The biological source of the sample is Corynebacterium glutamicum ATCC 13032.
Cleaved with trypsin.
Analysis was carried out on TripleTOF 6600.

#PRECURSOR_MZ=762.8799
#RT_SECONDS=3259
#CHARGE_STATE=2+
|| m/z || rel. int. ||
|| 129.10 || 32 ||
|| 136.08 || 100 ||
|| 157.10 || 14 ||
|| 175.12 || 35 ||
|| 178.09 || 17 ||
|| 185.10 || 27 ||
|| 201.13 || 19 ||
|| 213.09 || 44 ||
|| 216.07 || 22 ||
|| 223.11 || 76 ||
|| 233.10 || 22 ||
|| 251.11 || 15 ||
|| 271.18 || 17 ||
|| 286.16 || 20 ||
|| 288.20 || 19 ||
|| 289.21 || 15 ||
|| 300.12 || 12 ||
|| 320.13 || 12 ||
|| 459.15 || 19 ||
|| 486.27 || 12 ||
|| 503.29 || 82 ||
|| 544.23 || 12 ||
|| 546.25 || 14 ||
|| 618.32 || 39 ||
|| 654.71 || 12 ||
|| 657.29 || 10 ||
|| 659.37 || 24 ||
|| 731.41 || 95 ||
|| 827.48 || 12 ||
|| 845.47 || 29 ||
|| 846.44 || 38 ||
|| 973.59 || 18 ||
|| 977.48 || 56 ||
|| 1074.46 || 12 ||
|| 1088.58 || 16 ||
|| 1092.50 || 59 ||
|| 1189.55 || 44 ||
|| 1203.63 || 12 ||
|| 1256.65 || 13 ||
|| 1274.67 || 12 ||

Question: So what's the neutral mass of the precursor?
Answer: Neutral mass: 1523.745 Da; formula: (m/z − 1.00728) × 2.

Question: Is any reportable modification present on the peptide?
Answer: No modifications to list.

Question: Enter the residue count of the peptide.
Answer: 13 residues in total.

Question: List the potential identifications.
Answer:
- SYADDKSVLEELR	0.99

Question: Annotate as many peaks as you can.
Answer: 136.08 (Y immonium), 223.11 (a2), 175.12 (y1), 845.47 (y7), 659.37 (y5), 233.10 (b2-H2O), 288.20 (y2), 973.59 (y8), 271.18 (y2-NH3), 1088.58 (y9), 546.25 (b10-NH3^2), 1256.65 (y11-H2O), 827.48 (y7-H2O), 1203.63 (y10), 1274.67 (y11)
Probable co-eluting peptide: YSSPDMDLDSLQR [z=2] - 503.29 (y4), 618.32 (y5), 731.41 (y6), 846.44 (y7), 977.48 (y8), 1092.50 (y9), 1189.55 (y10)